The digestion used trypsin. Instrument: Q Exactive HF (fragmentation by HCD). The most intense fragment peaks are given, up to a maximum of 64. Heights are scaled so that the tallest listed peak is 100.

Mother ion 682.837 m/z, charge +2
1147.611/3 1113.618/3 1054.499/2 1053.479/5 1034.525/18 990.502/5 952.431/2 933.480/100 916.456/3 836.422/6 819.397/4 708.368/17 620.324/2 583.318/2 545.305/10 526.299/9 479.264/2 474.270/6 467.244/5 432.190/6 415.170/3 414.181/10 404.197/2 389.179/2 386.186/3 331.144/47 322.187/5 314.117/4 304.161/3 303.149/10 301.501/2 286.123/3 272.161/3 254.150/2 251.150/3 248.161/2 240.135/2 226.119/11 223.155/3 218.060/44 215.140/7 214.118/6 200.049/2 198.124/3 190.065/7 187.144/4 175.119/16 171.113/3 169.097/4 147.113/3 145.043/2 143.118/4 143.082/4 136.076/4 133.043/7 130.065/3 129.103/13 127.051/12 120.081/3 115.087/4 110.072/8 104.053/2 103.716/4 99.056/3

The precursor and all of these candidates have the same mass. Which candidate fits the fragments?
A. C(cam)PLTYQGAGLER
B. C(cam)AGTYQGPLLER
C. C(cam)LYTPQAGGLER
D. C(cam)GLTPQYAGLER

D, i.e. C(cam)GLTPQYAGLER.

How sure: 0.99
Identified fragments: y1 (175.12); y2 (304.16); y4 (474.27); y5 (545.31); y6 (708.37); y7 (836.42); y8 (933.48); y8^2 (467.24); y9 (1034.53); y10 (1147.61); b2 (218.06); b3 (331.14); b4 (432.19); y7-NH3 (819.40); y8-NH3 (916.46); b2-H2O (200.05); b4-H2O (414.18); a1 (133.04); a2 (190.07); a3 (303.15); a4 (404.20); internal-GL-CO (143.12); internal-GL (171.11); internal-LT-CO (187.14); internal-PQ-CO (198.12); internal-LT (215.14); internal-PQ (226.12); internal-GLT-H2O (254.15); internal-GLT (272.16); internal-PQY (389.18); imm Y (136.08)